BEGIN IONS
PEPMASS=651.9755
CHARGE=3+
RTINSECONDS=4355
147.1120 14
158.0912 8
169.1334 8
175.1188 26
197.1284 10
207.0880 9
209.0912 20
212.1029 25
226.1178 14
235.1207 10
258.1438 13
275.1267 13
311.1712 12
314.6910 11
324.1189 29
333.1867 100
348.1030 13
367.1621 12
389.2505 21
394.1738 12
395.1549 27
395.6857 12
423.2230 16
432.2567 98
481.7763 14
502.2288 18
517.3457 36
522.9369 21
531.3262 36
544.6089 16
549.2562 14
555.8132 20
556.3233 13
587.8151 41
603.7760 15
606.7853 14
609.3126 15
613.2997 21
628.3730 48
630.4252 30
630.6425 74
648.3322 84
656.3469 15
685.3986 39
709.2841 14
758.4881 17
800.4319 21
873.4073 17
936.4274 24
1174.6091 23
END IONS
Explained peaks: 158.09 y1-NH3, 175.12 y1, 209.09 b2, 324.12 b3, 367.16 a4, 389.25 y3, 395.15 b4, 481.78 y8^2, 517.35 y4, 555.81 y10-CH4SO^2, 587.82 y10^2, 630.43 y5, 630.64 precursor-CH4SO^3, 656.35 y11^2, 758.49 y6
Match: [Gln->pyro-Glu]-QPDAM[Oxidation]THPDGM[Oxidation]QIKITR [99%]
Elemental formula: C81H132N24O28S2
Backbone bonds with an ion: 11 of 16
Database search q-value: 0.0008

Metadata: The protein sample was treated with trypsin for digestion. The peptide ions were fragmented by HCD; the mass spectrometer was Q Exactive.